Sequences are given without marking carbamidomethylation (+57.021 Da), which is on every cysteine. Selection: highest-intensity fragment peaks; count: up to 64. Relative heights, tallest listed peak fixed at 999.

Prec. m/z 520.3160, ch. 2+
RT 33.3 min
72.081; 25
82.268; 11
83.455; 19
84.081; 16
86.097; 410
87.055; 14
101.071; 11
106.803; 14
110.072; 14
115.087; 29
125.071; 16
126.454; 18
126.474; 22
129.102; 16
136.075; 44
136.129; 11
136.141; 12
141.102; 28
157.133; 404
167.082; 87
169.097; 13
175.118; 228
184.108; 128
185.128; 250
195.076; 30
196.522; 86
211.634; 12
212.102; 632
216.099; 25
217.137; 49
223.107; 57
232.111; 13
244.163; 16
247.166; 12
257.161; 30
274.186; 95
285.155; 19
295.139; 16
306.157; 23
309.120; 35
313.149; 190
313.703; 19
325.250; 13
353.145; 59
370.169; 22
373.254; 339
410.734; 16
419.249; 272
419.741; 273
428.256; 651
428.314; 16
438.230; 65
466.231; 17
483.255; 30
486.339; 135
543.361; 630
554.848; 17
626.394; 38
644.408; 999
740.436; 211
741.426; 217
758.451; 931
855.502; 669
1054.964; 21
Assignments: 175.118 = y1 +R, 274.186 = y2 +V, 373.254 = y3 +V, 486.339 = y4 +I, 543.361 = y5 +G, 644.408 = y6 +T, 758.451 = y7 +N, 855.502 = y8 +P, 428.256 = y8^2+, 185.128 = b2 +LA, 257.161 = y2-NH3, 626.394 = y6-H2O, 313.703 = y6-H2O^2+, 740.436 = y7-H2O, 741.426 = y7-NH3, 419.249 = y8-H2O^2+, 419.741 = y8-NH3^2+, 157.133 = a2, 141.102 = internal-AP-CO, 169.097 = internal-AP, 184.108 = internal-PN-CO, 212.102 = internal-PN, 216.099 = internal-NT, 295.139 = internal-PNT-H2O, 313.149 = internal-PNT, 370.169 = internal-PNTG, 483.255 = internal-PNTGI, 72.081 = imm V, 86.097 = imm L/I, 87.055 = imm N
ID: LAPNTGIVVR - firm
Elemental formula: C46H82N14O13
Theoretical neutral mass: 1038.6186 Da
Bond coverage: 8 of 9
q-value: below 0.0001
From protein: Uncharacterized protein (SMACR_05305, A0A8S8ZWL5)
Organism: Sordaria macrospora

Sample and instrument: Organism(s): Sordaria macrospora. Recorded for this sample: strain: R19027 (wild type); genotype: wild type; genome: PRJNA391581; material: mycelium; time: 7 days; medium: BMM liquid medium; method: trypsin digestion, pH 8. Cleaved with trypsin.